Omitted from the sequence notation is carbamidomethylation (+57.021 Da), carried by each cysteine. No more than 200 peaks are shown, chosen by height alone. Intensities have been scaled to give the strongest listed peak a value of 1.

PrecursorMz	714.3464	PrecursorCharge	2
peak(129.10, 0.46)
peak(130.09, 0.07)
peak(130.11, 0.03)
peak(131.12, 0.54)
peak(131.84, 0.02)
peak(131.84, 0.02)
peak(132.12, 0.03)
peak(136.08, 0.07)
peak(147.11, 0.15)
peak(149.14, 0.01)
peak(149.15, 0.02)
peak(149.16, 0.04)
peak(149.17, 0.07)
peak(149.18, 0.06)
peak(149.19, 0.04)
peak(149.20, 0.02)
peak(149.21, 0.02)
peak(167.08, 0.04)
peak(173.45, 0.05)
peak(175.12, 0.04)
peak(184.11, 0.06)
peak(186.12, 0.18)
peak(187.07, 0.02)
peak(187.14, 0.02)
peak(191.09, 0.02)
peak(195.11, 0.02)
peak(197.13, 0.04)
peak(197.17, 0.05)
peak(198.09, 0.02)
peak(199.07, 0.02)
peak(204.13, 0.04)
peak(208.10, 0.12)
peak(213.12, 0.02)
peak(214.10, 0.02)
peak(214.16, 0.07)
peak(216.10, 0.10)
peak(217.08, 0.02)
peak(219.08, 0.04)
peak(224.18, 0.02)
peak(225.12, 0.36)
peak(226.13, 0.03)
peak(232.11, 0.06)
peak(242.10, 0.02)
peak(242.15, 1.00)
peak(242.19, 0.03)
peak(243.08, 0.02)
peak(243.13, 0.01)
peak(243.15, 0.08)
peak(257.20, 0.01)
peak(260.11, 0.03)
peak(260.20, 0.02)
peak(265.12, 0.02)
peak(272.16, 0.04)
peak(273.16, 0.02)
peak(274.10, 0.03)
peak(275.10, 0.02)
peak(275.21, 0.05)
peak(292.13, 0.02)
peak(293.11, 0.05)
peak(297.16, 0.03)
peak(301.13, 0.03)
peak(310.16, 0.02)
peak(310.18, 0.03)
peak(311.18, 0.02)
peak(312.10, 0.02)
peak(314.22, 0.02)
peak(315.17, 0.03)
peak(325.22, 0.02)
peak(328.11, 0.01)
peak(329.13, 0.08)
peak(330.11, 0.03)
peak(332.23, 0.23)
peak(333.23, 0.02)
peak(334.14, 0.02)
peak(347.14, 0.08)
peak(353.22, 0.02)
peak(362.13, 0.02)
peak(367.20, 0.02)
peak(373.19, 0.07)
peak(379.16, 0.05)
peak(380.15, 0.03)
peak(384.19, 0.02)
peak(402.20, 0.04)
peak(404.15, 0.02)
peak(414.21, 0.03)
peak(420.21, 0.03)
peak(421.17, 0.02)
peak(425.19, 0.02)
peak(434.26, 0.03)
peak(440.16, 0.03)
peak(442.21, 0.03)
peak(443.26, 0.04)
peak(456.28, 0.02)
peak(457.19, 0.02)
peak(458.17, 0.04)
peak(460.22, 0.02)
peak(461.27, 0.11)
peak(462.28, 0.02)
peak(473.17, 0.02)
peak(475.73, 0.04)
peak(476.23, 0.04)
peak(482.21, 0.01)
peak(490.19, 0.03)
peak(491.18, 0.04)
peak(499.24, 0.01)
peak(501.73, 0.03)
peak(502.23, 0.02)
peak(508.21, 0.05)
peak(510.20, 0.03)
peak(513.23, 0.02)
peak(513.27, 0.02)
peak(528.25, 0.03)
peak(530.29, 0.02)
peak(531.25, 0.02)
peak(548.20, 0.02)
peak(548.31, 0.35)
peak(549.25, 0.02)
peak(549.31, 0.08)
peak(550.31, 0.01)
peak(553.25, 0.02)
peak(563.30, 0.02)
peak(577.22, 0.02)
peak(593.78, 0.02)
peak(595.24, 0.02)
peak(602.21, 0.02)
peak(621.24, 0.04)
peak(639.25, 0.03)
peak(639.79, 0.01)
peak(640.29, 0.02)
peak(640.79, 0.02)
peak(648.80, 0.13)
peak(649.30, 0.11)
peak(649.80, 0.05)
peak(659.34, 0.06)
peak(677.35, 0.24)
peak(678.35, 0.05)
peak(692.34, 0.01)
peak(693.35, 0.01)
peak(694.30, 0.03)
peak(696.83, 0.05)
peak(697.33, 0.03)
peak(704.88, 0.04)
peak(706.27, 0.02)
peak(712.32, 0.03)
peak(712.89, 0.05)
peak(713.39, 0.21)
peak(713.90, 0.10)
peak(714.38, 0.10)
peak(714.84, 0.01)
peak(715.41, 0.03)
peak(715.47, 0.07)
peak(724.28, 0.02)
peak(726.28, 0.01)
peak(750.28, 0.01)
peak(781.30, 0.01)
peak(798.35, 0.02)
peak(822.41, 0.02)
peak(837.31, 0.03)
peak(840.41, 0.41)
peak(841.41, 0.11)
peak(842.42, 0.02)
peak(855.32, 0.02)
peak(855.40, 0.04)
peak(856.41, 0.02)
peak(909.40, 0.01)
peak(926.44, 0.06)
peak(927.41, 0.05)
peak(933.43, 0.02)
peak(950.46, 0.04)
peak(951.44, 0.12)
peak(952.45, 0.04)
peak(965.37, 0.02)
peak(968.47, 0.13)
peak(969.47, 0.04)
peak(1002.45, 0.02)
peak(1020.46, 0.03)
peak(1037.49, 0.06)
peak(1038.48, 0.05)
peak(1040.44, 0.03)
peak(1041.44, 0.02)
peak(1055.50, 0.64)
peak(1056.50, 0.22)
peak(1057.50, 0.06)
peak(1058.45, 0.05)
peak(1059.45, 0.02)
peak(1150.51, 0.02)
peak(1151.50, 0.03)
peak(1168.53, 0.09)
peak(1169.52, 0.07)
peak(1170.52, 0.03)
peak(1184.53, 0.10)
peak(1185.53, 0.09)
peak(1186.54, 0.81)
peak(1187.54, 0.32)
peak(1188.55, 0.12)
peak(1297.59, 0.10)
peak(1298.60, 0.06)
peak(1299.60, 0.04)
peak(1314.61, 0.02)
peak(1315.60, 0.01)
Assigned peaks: 147.11 is y1; 275.21 is y2; 332.23 is y3; 461.27 is y4; 548.31 is y5; 677.35 is y6; 840.41 is y7; 968.47 is y8; 1055.50 is y9; 528.25 is y9++; 1186.54 is y10; 593.78 is y10++; 1314.61 is y11; 242.15 is b2; 373.19 is b3; 460.22 is b4; 129.10 is y1-H2O; 130.09 is y1-NH3; 257.20 is y2-H2O; 314.22 is y3-H2O; 443.26 is y4-H2O; 530.29 is y5-H2O; 659.34 is y6-H2O; 822.41 is y7-H2O; 950.46 is y8-H2O; 951.44 is y8-NH3; 475.73 is y8-H2O++; 476.23 is y8-NH3++; 1037.49 is y9-H2O; 1168.53 is y10-H2O; 648.80 is y11-H2O++; 225.12 is b2-NH3; 442.21 is b4-H2O; 214.16 is a2; 186.12 is int GK; 187.07 is int EG; 191.09 is int MS-CO; 198.09 is int SQ-H2O; 199.07 is int ES-H2O; 216.10 is int SQ; 217.08 is int ES; 219.08 is int MS; 232.11 is int QM-CO; 260.11 is int QM; 265.12 is int YE-CO; 274.10 is int SEG; 275.10 is int YE-H2O; 292.13 is int QY; 293.11 is int YE; 297.16 is int EGK-H2O; 315.17 is int EGK; 329.13 is int QMS-H2O; 347.14 is int QMS; 362.13 is int YES-H2O; 379.16 is int SQY; 380.15 is int YES; 402.20 is int SEGK; 421.17 is int QYE; 508.21 is int SQYE; 510.20 is int MSQY; 136.08 is imm(Y); 130.11 is y1-H2O iso1; 226.13 is b2-NH3 iso1; 333.23 is y3 iso1; 462.28 is y4 iso1; 549.31 is y5 iso1; 550.31 is y5 iso2; 649.30 is y11-H2O++ iso1; 649.80 is y11-H2O++ iso2; 678.35 is y6 iso1; 841.41 is y7 iso1; 842.42 is y7 iso2; 952.45 is y8-NH3 iso1; 969.47 is y8 iso1; 1038.48 is y9-H2O iso1; 1056.50 is y9 iso1; 1057.50 is y9 iso2; 1187.54 is y10 iso1; 1188.55 is y10 iso2; 1315.60 is y11 iso1
Ranking: {"LQMSQYESEGKK": "99%"}
Elemental formula: C60H98N16O22S | Matched intensity: 65% | Bond coverage: 11 of 11 | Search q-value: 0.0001 | Protein match: Single-stranded DNA-binding protein (ssb, Q8RE26) | Species: Fusobacterium nucleatum
Likely also present: KIEEAYEEMRK, 2+, precursor 713.35. Ions: 242.19 is b2; 434.26 is y3; 563.30 is y4; 692.34 is y5; 855.40 is y6; 926.44 is y7; 1184.53 is y9

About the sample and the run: Biological source: Fusobacterium nucleatum subsp. nucleatum ATCC 23726. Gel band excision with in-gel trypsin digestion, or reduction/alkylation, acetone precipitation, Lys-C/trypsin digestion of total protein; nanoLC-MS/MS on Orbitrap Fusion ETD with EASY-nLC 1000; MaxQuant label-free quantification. Sample conditions: strain: ATCC 23726; material: cells; genome: NZ_CP028109.1. Enzyme: trypsin. Recorded with HCD fragmentation (instrument: Orbitrap Fusion).